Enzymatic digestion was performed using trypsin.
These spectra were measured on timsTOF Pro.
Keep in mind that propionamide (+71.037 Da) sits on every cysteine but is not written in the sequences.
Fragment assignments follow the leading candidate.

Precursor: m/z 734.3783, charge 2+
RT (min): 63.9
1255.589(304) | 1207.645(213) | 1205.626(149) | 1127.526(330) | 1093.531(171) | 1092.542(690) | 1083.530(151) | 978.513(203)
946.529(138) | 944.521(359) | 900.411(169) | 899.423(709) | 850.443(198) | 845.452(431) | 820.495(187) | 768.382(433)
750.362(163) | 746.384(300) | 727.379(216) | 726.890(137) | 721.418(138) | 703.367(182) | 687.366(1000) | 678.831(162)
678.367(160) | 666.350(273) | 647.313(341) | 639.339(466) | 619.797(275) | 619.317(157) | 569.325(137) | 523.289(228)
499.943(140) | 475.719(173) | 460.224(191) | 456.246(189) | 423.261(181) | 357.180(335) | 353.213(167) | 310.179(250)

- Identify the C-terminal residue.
  That is lysine (K).

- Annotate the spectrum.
  310.18 y2 +YK
423.26 y3 +L
639.34 y5 +TD
768.38 y6 +E
899.42 y7 +M
1127.53 y9 +DL
1255.59 y10 +Q
456.25 b4
569.33 b5 +L
750.36 y6-H2O
357.18 int(QDL)

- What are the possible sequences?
  IVQDLMETDLYK
P(correct): 0.99

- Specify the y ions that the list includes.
  y2, y3, y5, y6, y7, y9 and y10.

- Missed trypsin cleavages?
  There are none.

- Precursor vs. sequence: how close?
  Referenced to the computed m/z of 734.3736, the error is +6.4 ppm.

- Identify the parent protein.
  Mitogen-activated protein kinase 1 (MAPK1, P28482), residues 103 to 114 (not unique: other genes encoding it, 1).